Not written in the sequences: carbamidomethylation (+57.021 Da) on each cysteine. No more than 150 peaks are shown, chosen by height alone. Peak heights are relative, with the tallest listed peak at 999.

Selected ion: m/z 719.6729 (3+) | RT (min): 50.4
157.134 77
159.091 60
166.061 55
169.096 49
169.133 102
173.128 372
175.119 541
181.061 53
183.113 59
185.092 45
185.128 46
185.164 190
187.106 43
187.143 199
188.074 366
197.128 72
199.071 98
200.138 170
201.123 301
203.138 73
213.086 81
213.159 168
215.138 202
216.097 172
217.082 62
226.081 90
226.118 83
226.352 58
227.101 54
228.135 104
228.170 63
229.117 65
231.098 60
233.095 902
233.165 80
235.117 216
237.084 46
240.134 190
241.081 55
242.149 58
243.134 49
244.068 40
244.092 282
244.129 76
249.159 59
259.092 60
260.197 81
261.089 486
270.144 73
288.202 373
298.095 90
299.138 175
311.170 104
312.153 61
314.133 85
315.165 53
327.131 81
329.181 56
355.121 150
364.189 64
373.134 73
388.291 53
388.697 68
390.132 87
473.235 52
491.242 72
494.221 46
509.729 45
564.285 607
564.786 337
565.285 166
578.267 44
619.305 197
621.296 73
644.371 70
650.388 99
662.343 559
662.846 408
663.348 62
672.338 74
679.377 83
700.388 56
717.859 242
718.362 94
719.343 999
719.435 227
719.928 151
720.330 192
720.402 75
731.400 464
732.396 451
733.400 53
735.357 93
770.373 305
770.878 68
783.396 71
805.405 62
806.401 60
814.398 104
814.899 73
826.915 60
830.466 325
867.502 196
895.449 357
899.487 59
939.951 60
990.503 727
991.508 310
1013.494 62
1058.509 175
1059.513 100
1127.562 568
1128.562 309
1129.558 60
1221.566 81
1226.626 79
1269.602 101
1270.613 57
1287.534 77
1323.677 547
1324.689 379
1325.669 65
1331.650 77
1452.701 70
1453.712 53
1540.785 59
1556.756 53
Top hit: MEENLSEPVHCVSLNEIR as its M+1 isotope, fairly confident, 85%; alternatively MEEN(deam)LSEPVHCVSLNEIR, doubtful, 5%
The 1 Da shift has two readings: isotope or deamidation.
Formula: C89H146N26O32S2
Theoretical neutral mass: 2155.0038 Da
Share of listed intensity explained: 65%
Neutral mass: 2155.997 Da (M+1 peak)
Stretches of unproven order: M1-E2, L14-E16
Annotation under the best match: prec+++ (719.34), a2 (233.10), y8 (990.50), y9++ (564.29), y9 (1127.56), y11++ (662.34), y11 (1323.68), y1 (175.12), b2 (261.09), y6 (731.40), y11++ 13C (662.85), y11 13C (1324.69), y2 (288.20), int. LS-CO (173.13), y9++ 13C (564.79), y7 (830.47), y8 13C (991.51), y9 13C (1128.56), y13++ (770.37), int. LS (201.12), int. EN (244.09), y12-H2O++ (717.86), int. EI-CO (215.14), int. EN-CO (216.10), int. NL-CO (200.14), y9++ 13C2 (565.29), int. EEN-H2O (355.12), int. NL (228.14), int. PV-CO (169.13), int. SE-H2O (199.07), y12-H2O++ 13C (718.36), int. HC (298.10), int. EN-H2O (226.08), b3 (390.13), int. SEP (314.13), y10 (1226.63), int. EEN (373.13), int. PV (197.13), y5 (644.37), y12 (1452.70), y13++ 13C (770.88), y11++ 13C2 (663.35), int. SE (217.08), int. EE (259.09), int. EE-CO (231.10), y9 13C2 (1129.56), y16-NH3++ (939.95), y14++ (826.92), int. LS-H2O (183.11), int. EE-H2O (241.08), int. EP (227.10), y12 13C (1453.71), int. NLS (315.17), int. EI (243.13), int. VS-H2O (169.10), int. VS (187.11)

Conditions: Organism(s): Homo sapiens. Enzyme used for proteolysis: trypsin. Acquired with HCD fragmentation.